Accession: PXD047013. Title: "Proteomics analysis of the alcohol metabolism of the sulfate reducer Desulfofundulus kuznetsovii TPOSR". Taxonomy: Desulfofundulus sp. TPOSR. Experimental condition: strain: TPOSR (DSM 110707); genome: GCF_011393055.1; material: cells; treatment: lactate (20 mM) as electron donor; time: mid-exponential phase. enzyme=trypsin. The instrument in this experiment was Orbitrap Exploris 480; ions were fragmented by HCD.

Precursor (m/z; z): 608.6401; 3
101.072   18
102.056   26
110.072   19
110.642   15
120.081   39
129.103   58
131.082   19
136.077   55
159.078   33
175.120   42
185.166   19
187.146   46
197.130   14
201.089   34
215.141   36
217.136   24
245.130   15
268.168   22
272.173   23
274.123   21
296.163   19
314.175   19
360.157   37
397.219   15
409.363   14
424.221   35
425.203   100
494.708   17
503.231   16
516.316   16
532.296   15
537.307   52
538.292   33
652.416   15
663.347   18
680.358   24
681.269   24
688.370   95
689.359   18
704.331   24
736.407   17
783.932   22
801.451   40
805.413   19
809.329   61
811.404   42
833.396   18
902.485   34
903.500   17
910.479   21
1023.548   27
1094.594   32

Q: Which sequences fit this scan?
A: M[+15.9949]DRFDQITIGDLLDR - almost certain, 99%

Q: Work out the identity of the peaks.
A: immonium Q = 101.072; immonium F = 120.081; y1 = 175.120; b8-H2O(2+) = 503.231; y4 = 516.316; b5 = 681.269; y6 = 688.370; y7 = 801.451; b6 = 809.329